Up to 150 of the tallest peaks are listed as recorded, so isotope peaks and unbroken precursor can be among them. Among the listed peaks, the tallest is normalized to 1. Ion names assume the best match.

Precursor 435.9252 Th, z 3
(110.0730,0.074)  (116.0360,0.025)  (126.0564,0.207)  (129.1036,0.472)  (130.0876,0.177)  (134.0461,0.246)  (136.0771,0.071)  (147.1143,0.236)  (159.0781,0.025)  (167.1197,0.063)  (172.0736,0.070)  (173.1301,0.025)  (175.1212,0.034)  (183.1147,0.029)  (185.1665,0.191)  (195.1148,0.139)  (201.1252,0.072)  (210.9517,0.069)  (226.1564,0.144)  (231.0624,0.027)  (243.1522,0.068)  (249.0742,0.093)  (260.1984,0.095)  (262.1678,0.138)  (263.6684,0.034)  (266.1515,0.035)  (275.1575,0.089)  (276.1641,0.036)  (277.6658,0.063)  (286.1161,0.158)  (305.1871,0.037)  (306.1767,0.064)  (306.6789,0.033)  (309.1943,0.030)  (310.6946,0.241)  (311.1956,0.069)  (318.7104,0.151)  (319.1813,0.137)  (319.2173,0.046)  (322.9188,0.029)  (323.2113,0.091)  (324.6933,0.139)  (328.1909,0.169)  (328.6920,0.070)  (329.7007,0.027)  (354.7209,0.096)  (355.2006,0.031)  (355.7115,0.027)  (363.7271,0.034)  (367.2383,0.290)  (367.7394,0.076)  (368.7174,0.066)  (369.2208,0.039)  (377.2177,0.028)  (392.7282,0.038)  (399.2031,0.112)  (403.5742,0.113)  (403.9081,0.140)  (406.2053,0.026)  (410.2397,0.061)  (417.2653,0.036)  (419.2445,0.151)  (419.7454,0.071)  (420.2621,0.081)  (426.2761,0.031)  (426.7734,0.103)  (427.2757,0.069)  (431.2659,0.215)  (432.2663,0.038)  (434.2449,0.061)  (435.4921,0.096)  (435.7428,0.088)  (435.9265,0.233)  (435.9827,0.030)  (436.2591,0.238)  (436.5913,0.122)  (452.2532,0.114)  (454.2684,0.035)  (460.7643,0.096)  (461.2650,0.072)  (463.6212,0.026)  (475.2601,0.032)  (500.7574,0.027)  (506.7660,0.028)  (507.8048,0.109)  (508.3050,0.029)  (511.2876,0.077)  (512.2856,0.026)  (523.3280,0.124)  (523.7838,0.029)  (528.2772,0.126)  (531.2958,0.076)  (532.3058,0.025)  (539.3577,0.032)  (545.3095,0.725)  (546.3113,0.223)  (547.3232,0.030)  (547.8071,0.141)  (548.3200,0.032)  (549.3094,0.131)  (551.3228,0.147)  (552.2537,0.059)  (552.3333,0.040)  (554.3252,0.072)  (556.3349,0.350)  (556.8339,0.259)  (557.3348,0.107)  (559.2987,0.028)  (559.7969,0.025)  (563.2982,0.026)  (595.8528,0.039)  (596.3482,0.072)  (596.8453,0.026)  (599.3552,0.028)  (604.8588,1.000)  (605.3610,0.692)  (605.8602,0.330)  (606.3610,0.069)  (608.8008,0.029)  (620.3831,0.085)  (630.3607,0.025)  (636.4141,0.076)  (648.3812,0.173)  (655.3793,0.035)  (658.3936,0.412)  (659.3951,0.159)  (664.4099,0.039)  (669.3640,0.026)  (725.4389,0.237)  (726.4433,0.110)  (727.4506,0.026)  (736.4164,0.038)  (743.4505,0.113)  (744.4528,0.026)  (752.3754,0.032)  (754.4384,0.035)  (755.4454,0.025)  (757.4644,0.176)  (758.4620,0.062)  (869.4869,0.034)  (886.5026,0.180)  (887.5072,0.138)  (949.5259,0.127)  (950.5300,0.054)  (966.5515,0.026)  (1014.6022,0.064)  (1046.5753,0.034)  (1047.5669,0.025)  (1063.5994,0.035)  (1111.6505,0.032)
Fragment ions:
129.1036  y1-H2O
130.0876  y1-NH3
147.1143  y1
167.1197  a2
172.0736  internal-NG
195.1148  b2
226.1564  internal-PK
260.1984  y2
266.1515  b5-H2O++
275.1575  b5++
286.1161  internal-NGN
323.2113  internal-PPK
324.6933  b6++
329.7007  y6++
355.2006  internal-PKE
399.2031  internal-INGN
403.5742  y11+++
403.9081  y11+++ 13C
420.2621  b4
431.2659  y4
432.2663  y4 13C
435.9265  p+++
436.2591  p+++ 13C
436.5913  p+++ 13C2
452.2532  internal-PPKE
454.2684  internal-PKEV
507.8048  y9++
508.3050  y9++ 13C
523.7838  b10++
528.2772  y5-NH3
531.2958  b5-H2O
545.3095  y5
546.3113  y5 13C
547.3232  y10-H2O++
549.3094  b5
551.3228  internal-PPKEV
556.3349  y10++
556.8339  y10++ 13C
557.3348  y10++ 13C2
595.8528  y11-H2O++
596.3482  y11-NH3++
596.8453  y11-NH3++ 13C
604.8588  y11++
605.3610  y11++ 13C
605.8602  y11++ 13C2
606.3610  y11++ 13C3
620.3831  a6
630.3607  b6-H2O
648.3812  b6
658.3936  y6
659.3951  y6 13C
664.4099  internal-PPKEVI
743.4505  b7-H2O
744.4528  b7-H2O 13C
757.4644  y7
758.4620  y7 13C
869.4869  y8-NH3
886.5026  y8
887.5072  y8 13C
1014.6022  y9
1046.5753  b10
1111.6505  y10
Assignment: PPPKEVINGNIK
Chance of being right: 99%
Lower-ranked matches: none close
Formula: C59H100N16O17
Precursor neutral mass: 1304.754 Da

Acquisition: Sample: Homo sapiens. Acquired with HCD fragmentation.